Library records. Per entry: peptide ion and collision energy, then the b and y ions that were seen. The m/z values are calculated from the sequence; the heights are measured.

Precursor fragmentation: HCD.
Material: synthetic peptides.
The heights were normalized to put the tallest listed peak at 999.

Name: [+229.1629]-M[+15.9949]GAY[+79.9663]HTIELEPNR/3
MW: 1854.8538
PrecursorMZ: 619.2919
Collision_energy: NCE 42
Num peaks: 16
175.119 609 y1
289.162 40 y2
377.206 50 b1
386.215 999 y3
434.227 60 b2
443.180 270 b5^2
493.704 140 b6^2
505.264 220 b3
515.257 200 y4
614.767 40 b8^2
628.341 500 y5
748.294 190 b4
757.384 659 y6
870.468 480 y7
971.516 320 y8
1108.575 30 y9

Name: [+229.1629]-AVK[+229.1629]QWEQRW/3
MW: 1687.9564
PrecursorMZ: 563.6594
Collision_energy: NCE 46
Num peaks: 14
205.097 140 y1
301.207 999 b1
361.198 140 y2
379.270 549 b3^2
400.276 649 b2
443.300 869 b4^2
489.257 609 y3
536.339 270 b5^2
600.861 220 b6^2
618.299 360 y4
664.890 110 b7^2
757.534 40 b3
804.379 180 y5
932.437 110 y6

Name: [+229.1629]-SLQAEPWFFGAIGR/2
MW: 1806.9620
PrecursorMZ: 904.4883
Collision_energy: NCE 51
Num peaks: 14
175.119 350 y1
232.140 120 y2
317.202 999 b1
345.224 50 y3
416.262 40 y4
430.286 529 b2
473.283 70 y5
558.345 729 b3
620.352 40 y6
629.382 330 b4
758.425 330 b5
767.420 20 y7
855.477 30 b6
1050.552 40 y9

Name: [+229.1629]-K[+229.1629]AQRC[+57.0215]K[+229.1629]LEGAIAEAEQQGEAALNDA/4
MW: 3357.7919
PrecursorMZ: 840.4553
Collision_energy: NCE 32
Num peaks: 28
205.082 110 y2
319.125 210 y3
432.209 110 y4
503.246 50 y5
568.018 40 b8^3
574.283 30 y6
610.704 30 b10^3
648.399 110 b11^3
672.078 160 b12^3
738.771 410 b14^3
781.786 999 b15^3
824.472 959 b16^3
851.524 80 b8^2
867.158 599 b17^3
886.165 400 b18^3
915.553 30 b10^2
929.179 979 b19^3
952.858 739 b20^3
972.095 70 b11^2
976.537 619 b21^3
1007.614 30 b12^2
1014.232 60 b22^3
1052.246 30 b23^3
1072.135 100 b13^2
1107.653 50 b14^2
1172.175 130 b15^2
1236.204 80 b16^2
1328.744 10 b18^2

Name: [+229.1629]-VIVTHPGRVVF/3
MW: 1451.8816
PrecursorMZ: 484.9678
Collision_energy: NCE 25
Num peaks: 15
166.086 30 y1
329.239 10 b1
337.703 360 y6^2
390.252 460 b5^2
406.232 110 y7^2
442.323 50 b2
456.756 10 y8^2
541.391 90 b3
577.346 40 y5
594.874 20 b9^2
642.439 460 b4
644.409 60 b10^2
674.398 999 y6
779.498 90 b5
811.457 10 y7